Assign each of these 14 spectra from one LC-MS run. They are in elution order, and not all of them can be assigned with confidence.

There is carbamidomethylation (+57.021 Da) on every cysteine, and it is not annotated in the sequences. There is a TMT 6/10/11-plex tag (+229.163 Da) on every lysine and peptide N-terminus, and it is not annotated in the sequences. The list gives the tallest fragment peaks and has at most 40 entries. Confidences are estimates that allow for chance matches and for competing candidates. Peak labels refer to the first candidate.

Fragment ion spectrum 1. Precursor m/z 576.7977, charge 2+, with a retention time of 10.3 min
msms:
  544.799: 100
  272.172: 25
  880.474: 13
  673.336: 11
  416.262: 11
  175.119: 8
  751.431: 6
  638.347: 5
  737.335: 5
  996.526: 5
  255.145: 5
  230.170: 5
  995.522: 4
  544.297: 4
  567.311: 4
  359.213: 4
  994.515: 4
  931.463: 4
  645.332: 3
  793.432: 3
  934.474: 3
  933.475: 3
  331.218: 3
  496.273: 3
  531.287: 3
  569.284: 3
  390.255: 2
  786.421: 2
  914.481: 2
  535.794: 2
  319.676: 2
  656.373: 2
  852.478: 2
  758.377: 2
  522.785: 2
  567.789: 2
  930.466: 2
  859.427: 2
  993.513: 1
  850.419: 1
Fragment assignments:
175.12 → y1+ +R
416.26 → y3+ +LQ
531.29 → y4+ +D
331.22 → b1+ +T
737.34 → b5+
850.42 → b6+ +L
758.38 → y7-CH4SO+
673.34 → b5-CH4SO+
786.42 → b6-CH4SO+
914.48 → b7-CH4SO+
390.26 → a2+
544.80 → p-CH4SO++
567.79 → p-H2O++
230.17 → cleaved tag
Interpretation: TSM(ox)GDLQR - 90%
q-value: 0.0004
Observed mass: 1151.581 Da
Probably mixed in: EHAALEPR, 2+, precursor 576.32. Ions: y2+ 272.17, b2+ 496.27, b3+ 567.31, b4+ 638.35, y6+ 656.37, b5+ 751.43, y7+ 793.43, b6+ 880.47

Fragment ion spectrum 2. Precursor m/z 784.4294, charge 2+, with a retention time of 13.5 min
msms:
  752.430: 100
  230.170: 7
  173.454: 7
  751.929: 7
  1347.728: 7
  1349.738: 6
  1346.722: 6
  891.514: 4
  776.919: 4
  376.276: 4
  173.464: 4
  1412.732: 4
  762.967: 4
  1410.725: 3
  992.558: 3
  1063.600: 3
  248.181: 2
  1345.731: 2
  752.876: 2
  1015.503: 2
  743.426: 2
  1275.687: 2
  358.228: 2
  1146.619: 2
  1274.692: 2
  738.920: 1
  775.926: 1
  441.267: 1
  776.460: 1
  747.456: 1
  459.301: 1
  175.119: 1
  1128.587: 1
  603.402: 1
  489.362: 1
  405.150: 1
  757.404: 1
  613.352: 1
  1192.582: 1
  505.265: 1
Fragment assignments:
376.28 → y1+ +K
489.36 → y2+ +L
603.40 → y3+ +N
747.46 → y5+ +GS
891.51 → y7+ +GS
992.56 → y8+ +T
1063.60 → y9+ +A
358.23 → b2+ +GA
505.27 → b3+ +M(ox)
1192.58 → b11+
441.27 → b3-CH4SO+
613.35 → b5-CH4SO+
757.40 → b7-CH4SO+
1015.50 → b10-CH4SO+
1128.59 → b11-CH4SO+
752.43 → p-CH4SO++
230.17 → cleaved tag
Interpretation: GAM(ox)ATGSGSNLK - 90%
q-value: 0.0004
Observed mass: 1566.844 Da

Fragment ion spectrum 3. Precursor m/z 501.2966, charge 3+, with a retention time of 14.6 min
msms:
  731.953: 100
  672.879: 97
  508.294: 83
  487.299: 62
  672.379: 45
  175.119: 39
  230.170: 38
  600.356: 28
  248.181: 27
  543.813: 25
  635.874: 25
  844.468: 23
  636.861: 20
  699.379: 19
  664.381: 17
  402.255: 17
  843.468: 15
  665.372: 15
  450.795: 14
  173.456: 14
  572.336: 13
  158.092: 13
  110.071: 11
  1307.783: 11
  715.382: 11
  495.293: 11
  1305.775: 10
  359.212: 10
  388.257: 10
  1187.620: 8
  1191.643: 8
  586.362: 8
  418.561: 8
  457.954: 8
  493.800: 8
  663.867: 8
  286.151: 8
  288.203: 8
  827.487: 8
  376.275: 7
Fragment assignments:
175.12 → y1+ +R
487.30 → y5+
699.38 → y7+ +PD
572.34 → y9++ +SK
359.21 → b1+ +E
402.26 → b3++ +SK
508.29 → b5++ +PD
543.81 → b6++ +A
600.36 → b7++ +L
635.87 → b8++ +A
664.38 → b9++ +G
158.09 → y1-NH3+
286.15 → y3-NH3+
495.29 → p-H2O+++
230.17 → cleaved tag
Interpretation: ESKPDALAGR - 99%
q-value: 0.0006
Observed mass: 1500.868 Da

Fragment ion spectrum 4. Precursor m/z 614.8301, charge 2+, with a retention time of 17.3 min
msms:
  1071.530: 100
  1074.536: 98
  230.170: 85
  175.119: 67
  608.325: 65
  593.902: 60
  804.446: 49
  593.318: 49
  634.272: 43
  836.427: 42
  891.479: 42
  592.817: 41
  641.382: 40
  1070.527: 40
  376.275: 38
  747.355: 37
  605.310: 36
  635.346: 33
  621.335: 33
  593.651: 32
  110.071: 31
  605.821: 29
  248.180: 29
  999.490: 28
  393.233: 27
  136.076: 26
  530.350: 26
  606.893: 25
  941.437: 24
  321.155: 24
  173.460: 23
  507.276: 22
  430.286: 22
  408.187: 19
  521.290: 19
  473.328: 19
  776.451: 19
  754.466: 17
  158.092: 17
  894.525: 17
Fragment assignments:
175.12 → y1+ +R
621.34 → y5+
836.43 → y7+ +NT
393.23 → b1+ +Y
507.28 → b2+ +N
608.33 → b3+ +T
804.45 → b5+ +PV
891.48 → b6+ +S
158.09 → y1-NH3+
321.16 → y2-NH3+
408.19 → y3-NH3+
776.45 → a5+
605.82 → p-H2O++
136.08 → Y immonium
230.17 → cleaved tag
Interpretation: YNTPVSYR - 99%
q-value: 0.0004
Observed mass: 1227.646 Da

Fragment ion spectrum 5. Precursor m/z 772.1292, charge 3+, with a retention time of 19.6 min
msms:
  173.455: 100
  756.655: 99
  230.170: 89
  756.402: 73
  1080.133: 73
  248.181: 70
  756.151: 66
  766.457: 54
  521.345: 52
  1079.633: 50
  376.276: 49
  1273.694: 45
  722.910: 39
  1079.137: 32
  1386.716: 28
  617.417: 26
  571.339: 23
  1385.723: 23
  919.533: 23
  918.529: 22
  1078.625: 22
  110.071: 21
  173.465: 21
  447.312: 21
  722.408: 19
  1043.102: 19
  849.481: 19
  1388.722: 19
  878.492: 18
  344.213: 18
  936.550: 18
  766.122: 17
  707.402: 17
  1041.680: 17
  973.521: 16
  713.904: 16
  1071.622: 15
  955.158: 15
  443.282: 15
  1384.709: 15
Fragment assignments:
376.28 → y1+ +K
447.31 → y2+ +A
617.42 → y4+ +GI
1273.69 → y11+
936.55 → y14++ +QLK
344.21 → b1+ +N
443.28 → b2+ +V
571.34 → b3+ +Q
1041.68 → b5+ +LK
521.35 → b5++
849.48 → b12++
766.12 → p-H2O+++
766.46 → p-NH3+++
230.17 → cleaved tag
Interpretation: NVQLKPGGTSQEGIAK - 90%
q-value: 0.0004
Observed mass: 2313.366 Da

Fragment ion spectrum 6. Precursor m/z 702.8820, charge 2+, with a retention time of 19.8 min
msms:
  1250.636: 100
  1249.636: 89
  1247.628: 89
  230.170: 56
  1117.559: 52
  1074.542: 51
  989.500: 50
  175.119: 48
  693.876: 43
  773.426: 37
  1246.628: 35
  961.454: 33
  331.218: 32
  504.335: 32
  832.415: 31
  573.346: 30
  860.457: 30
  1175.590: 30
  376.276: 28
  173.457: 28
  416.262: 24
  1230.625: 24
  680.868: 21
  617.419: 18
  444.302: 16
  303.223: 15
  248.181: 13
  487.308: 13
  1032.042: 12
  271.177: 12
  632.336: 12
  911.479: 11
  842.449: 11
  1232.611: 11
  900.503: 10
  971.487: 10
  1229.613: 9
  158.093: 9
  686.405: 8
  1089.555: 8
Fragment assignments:
175.12 → y1+ +R
416.26 → y3+ +QI
632.34 → y5+ +SE
832.42 → y7+ +EA
961.45 → y8+ +E
1074.54 → y9+ +L
331.22 → b1+ +T
444.30 → b2+ +L
573.35 → b3+ +E
773.43 → b5+ +EA
860.46 → b6+ +S
989.50 → b7+ +E
1117.56 → b8+ +Q
158.09 → y1-NH3+
271.18 → y2-NH3+
842.45 → b6-H2O+
971.49 → b7-H2O+
303.22 → a1+
693.88 → p-H2O++
230.17 → cleaved tag
Interpretation: TLEEASEQIR - 99%
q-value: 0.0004
Observed mass: 1403.749 Da

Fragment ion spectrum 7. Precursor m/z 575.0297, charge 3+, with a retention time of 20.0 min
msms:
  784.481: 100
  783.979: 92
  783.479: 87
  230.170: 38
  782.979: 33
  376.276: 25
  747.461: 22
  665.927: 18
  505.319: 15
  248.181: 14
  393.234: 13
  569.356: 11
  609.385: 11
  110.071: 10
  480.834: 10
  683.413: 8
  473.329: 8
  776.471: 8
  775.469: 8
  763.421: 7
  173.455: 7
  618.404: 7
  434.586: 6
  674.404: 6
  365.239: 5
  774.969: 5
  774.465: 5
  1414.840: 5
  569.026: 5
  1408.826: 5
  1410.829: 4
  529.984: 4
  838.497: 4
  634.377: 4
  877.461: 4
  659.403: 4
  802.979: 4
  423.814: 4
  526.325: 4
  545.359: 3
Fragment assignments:
376.28 → y1+ +K
423.81 → y3++ +LK
480.83 → y4++ +N
545.36 → y5++ +E
609.39 → y6++ +Q
665.93 → y7++ +I
393.23 → b1+ +Y
634.38 → b3+ +IQ
763.42 → b4+ +E
877.46 → b5+ +N
674.40 → b7++ +LK
365.24 → a1+
569.03 → p-H2O+++
569.36 → p-NH3+++
230.17 → cleaved tag
Interpretation: YIQENLKK - 99%
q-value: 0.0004
Observed mass: 1722.067 Da

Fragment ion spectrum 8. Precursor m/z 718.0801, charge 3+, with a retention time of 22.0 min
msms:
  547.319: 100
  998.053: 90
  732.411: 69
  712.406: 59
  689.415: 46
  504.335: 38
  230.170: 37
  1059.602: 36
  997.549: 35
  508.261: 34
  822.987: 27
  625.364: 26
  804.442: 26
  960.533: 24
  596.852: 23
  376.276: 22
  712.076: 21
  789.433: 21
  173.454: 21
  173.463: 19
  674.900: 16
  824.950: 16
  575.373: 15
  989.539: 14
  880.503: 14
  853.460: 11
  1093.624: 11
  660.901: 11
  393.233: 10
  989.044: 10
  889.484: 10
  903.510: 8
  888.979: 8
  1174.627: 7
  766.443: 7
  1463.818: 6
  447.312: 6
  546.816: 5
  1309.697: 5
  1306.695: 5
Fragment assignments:
376.28 → y1+ +K
447.31 → y2+ +A
504.34 → y3+ +G
575.37 → y4+ +A
689.42 → y5+ +N
804.44 → y6+ +D
903.51 → y7+ +V
960.53 → y8+ +G
1059.60 → y9+ +V
1174.63 → y10+ +D
766.44 → y11++ +K
822.99 → y12++ +I
880.50 → y13++ +D
393.23 → b1+ +Y
508.26 → b2+ +D
1093.62 → b5+ +IKD
547.32 → b5++
596.85 → b6++ +V
625.36 → b7++ +G
674.90 → b8++ +V
1463.82 → b9+ +D
732.41 → b9++
789.43 → b10++ +N
824.95 → b11++ +A
853.46 → b12++ +G
888.98 → b13++ +A
712.08 → p-H2O+++
712.41 → p-NH3+++
230.17 → cleaved tag
889.48 → b13++ iso1
Interpretation: YDIKDVGVDNAGAK - 99%
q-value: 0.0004
Observed mass: 2151.218 Da

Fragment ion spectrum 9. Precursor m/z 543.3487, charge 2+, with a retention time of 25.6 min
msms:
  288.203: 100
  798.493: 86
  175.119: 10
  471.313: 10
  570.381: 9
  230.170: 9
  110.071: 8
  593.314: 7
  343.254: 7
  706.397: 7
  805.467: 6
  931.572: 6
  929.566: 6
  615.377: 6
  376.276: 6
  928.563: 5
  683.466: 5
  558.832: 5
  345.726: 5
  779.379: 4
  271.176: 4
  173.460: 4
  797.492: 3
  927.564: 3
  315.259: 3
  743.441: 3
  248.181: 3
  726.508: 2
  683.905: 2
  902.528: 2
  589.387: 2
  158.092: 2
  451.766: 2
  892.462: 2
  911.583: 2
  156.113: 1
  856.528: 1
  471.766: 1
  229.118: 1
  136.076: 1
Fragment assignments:
175.12 → y1+ +R
288.20 → y2+ +I
615.38 → y5+ +VID
743.44 → y6+ +Q
343.25 → b1+ +L
471.31 → b2+ +Q
570.38 → b3+ +V
683.47 → b4+ +I
798.49 → b5+ +D
911.58 → b6+ +I
158.09 → y1-NH3+
271.18 → y2-NH3+
315.26 → a1+
229.12 → ID internal
230.17 → cleaved tag
Interpretation: LQVIDIR - 70%; or LQVLDLR - 25%
These differ only by I and L, which have the same mass.
Observed mass: 1084.683 Da

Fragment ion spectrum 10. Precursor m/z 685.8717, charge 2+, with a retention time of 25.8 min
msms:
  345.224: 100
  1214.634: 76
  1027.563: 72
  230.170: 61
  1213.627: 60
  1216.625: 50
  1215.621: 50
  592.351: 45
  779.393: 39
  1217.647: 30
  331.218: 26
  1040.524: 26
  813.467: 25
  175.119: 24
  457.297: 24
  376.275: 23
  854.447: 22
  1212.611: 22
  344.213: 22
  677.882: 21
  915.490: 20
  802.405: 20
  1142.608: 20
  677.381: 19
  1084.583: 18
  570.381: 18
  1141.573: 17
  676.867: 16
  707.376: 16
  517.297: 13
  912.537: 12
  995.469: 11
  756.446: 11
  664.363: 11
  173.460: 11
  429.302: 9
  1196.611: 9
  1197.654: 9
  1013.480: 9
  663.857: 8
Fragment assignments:
376.28 → y1+ +K
592.35 → y3+ +SE
707.38 → y4+ +D
854.45 → y5+ +F
1040.52 → y6+ +W
331.22 → b1+ +T
517.30 → b2+ +W
664.36 → b3+ +F
779.39 → b4+ +D
995.47 → b6+ +SE
676.87 → p-H2O++
230.17 → cleaved tag
Interpretation: TWFDSEK - 99%
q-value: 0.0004
Observed mass: 1369.729 Da
Probably mixed in: NLIDAGVDGLR, 2+, precursor 686.40. Ions: y1+ 175.12, y3+ 345.22, b2+ 457.30, b3+ 570.38, b5+ 756.45, y8+ 802.41, b6+ 813.47, b7+ 912.54, y9+ 915.49, b8+ 1027.56, b9+ 1084.58

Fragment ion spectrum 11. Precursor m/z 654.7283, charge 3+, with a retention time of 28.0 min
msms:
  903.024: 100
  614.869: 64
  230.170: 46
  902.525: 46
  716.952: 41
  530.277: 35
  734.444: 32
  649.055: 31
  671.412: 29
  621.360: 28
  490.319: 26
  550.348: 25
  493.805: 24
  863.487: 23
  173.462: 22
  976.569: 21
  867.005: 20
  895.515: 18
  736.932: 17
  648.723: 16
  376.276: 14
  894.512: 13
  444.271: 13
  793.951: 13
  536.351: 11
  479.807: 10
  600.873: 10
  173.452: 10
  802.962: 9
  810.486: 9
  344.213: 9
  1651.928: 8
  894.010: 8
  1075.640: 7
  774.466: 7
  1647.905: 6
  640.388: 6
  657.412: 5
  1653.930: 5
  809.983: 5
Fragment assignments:
376.28 → y1+ +K
490.32 → y2+ +N
621.36 → y3+ +M
734.44 → y4+ +L
863.49 → y5+ +E
976.57 → y6+ +L
1075.64 → y7+ +V
716.95 → y8++ +K
774.47 → y9++ +D
809.98 → y10++ +A
344.21 → b1+ +N
530.28 → b3+ +AD
444.27 → b4++ +K
493.81 → b5++ +V
550.35 → b6++ +L
614.87 → b7++ +E
671.41 → b8++ +L
736.93 → b9++ +M
793.95 → b10++ +N
648.72 → p-H2O+++
649.06 → p-NH3+++
230.17 → cleaved tag
810.49 → y10++ iso1
Interpretation: NADKVLELMNK - 99%
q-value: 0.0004
Observed mass: 1961.163 Da

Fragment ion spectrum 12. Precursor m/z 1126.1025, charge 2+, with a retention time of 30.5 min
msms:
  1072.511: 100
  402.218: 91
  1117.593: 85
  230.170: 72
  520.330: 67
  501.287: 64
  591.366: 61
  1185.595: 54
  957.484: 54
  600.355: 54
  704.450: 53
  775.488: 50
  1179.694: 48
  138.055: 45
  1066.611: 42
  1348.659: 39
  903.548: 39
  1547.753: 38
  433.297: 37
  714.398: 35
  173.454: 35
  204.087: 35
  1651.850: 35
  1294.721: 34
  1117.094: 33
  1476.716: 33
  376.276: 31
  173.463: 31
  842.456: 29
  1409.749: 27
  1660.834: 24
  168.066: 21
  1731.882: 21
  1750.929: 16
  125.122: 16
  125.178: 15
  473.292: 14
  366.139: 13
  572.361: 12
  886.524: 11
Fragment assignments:
376.28 → y1+ +K
433.30 → y2+ +G
520.33 → y3+ +S
591.37 → y4+ +A
704.45 → y5+ +L
775.49 → y6+ +A
903.55 → y7+ +Q
1066.61 → y8+ +Y
1179.69 → y9+ +L
1294.72 → y10+ +D
1409.75 → y11+ +D
1651.85 → y13+ +NQ
1750.93 → y14+ +V
402.22 → b2+ +GD
501.29 → b3+ +V
600.36 → b4+ +V
714.40 → b5+ +N
842.46 → b6+ +Q
957.48 → b7+ +D
1072.51 → b8+ +D
1185.60 → b9+ +L
1348.66 → b10+ +Y
1476.72 → b11+ +Q
1547.75 → b12+ +A
1660.83 → b13+ +L
1731.88 → b14+ +A
886.52 → y7-NH3+
473.29 → a3+
572.36 → a4+
1117.09 → p-H2O++
1117.59 → p-NH3++
230.17 → cleaved tag
Interpretation: GDVVNQDDLYQALASGK - 99%
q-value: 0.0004
Observed mass: 2250.190 Da

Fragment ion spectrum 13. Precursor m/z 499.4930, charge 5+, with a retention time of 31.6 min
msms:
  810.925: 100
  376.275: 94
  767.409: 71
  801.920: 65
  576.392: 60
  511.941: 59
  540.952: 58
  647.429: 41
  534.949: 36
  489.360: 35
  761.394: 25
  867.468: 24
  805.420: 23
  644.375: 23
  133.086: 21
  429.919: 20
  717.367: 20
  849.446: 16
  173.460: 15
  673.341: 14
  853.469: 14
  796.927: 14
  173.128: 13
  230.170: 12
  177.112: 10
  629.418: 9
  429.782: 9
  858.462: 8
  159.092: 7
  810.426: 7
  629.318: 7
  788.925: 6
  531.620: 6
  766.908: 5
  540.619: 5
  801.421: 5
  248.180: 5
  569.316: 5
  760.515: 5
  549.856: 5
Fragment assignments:
376.28 → y1+ +K
489.36 → y2+ +L
576.39 → y3+ +S
647.43 → y4+ +A
760.52 → y5+ +L
429.78 → b3++ +RKD
644.38 → b7++
429.92 → b7+++
767.41 → b9++ +MD
511.94 → b9+++
810.93 → b10++ +S
540.95 → b10+++
867.47 → b11++ +I
629.42 → y4-H2O+
801.92 → b10-H2O++
858.46 → b11-H2O++
230.17 → cleaved tag
Interpretation: RKDLNSDMDSILASLK - 99%
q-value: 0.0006
Observed mass: 2492.429 Da

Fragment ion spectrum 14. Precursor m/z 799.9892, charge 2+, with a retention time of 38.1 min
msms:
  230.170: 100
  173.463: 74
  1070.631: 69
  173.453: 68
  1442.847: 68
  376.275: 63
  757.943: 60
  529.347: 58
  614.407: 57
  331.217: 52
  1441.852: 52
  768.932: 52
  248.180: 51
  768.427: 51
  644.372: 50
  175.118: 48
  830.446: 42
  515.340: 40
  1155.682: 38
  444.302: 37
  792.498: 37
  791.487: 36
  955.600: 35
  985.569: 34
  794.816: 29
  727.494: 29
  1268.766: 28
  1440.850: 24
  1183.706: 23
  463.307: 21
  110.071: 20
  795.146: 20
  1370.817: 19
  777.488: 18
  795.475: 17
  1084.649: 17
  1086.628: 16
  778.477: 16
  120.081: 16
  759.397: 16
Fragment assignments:
175.12 → y1+ +R
529.35 → y4+ +ILQ
644.37 → y5+ +D
759.40 → y6+ +D
985.57 → y8+ +LL
1084.65 → y9+ +V
1155.68 → y10+ +A
1268.77 → y11+ +I
331.22 → b1+ +T
444.30 → b2+ +I
515.34 → b3+ +A
614.41 → b4+ +V
727.49 → b5+ +L
955.60 → b7+ +LD
1070.63 → b8+ +D
1183.71 → b9+ +I
791.49 → p-NH3++
230.17 → cleaved tag
Interpretation: TIAVLLDDILQR - 99%
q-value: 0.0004
Observed mass: 1597.964 Da

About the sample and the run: Derived from Homo sapiens. Sample details: material: sperm from semen; clinical group: normal. Cleavage enzyme: trypsin. The mass spectrometer used was Orbitrap Fusion, with HCD as the fragmentation method.